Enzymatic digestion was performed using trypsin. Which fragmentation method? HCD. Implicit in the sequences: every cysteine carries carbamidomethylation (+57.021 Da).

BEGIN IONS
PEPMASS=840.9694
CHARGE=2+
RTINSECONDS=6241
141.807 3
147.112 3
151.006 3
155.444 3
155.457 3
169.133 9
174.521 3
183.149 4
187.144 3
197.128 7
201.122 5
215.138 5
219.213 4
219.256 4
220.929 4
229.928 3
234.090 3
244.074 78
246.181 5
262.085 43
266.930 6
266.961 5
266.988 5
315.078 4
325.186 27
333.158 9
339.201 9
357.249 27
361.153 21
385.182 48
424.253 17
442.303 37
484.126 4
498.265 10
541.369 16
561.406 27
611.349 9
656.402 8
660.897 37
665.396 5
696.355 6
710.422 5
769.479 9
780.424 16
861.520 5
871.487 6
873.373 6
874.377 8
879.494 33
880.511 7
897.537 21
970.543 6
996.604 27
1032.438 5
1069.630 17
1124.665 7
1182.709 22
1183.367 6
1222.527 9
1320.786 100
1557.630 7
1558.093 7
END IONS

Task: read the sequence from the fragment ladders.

Neutral precursor mass: 1679.924 Da, from m/z 840.9694 at charge 2+.

y ladder (C-terminus first), start = water + proton (19.018):
y1 147.112: +128.094 = K
y2 246.181: +99.069 = V
y4 442.303: +196.122 = possibly P + V
y5 541.369: +99.066 = V
y6 656.402: +115.033 = D
y7 769.479: +113.077 = L/I
y8 897.537: +128.058 = Q
y9 996.604: +99.067 = V
y10 1124.665: +128.061 = Q
y12 1320.786: +196.121 = possibly P + V
Going from the last y ion to the whole peptide (MH+): 360.15 = unidentified residues

b series, read from the N-terminus, starting from a proton (1.007):
b2 262.085: +261.078 = possibly C(+57.02) + T, or M(+15.99) + N
b3 361.153: +99.068 = V

Result: <261.078>V<196.121>QVQLDV<196.122>VK, incomplete where a mass is shown. L = Leu or Ile.

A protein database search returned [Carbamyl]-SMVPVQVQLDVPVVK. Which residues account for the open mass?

261.078 = [Carbamyl]-SM (calculated 261.078)
196.121 = PV (calculated 196.121)
196.122 = PV (calculated 196.121)
Total: 1679.928 Da calculated, 1679.924 Da from the precursor.

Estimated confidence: high, 99%
Ions assigned: 1320.786 y12+, 244.074 b2-H2O+, 262.085 b2+, 442.303 y4+, 660.897 y12++, 996.604 y9+, 325.186 int. PVQ, 897.537 y8+, 361.153 b3+, 424.253 int. VPVQ, 541.369 y5+, 333.158 a3+, 769.479 y7+, 169.133 int. VP-CO, 656.402 y6+, 197.128 int. VP, 1124.665 y10+, 880.511 y8-NH3+, 246.181 y2+, 665.396 int. PVQVQL, 234.090 a2+, 147.112 y1+